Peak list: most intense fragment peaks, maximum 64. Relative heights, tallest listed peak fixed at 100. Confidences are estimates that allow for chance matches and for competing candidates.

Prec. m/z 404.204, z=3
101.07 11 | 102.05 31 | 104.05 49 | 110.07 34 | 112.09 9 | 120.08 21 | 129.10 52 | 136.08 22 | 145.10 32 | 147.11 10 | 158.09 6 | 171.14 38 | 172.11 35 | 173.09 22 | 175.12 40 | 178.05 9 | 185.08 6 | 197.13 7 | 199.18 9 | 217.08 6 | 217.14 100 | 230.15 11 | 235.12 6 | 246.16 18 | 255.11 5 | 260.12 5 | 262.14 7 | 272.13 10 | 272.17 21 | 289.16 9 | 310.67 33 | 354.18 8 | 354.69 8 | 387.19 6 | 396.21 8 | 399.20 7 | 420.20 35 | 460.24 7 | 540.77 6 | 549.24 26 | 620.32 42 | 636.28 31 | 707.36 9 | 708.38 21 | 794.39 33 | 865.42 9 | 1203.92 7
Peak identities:
175.12  y1 +R
272.17  y2 +P
262.14  y4^2 +HN
620.32  y5 +P
310.67  y5^2
707.36  y6 +S
354.18  y6^2
794.39  y7 +S
865.42  y8 +A
158.09  y1-17
399.20  b4-18
217.14  a2
145.10  TA-28 internal
173.09  TA internal
235.12  PH internal
260.12  TAS internal
104.05  imm(M)
110.07  imm(H)
112.09  imm(R-17)
Hits:
1. MITASSPHNPR 99%
Mods: none
Formula: C50H83N17O16S
Protein's organism: Mus musculus

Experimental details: The study's record names Homo sapiens and Mus musculus. Experimental condition: material: heart; time: adult (90 days); extract: mitochondria-enriched protein extract. The proteins were cleaved with trypsin. Analysis was carried out on Q Exactive.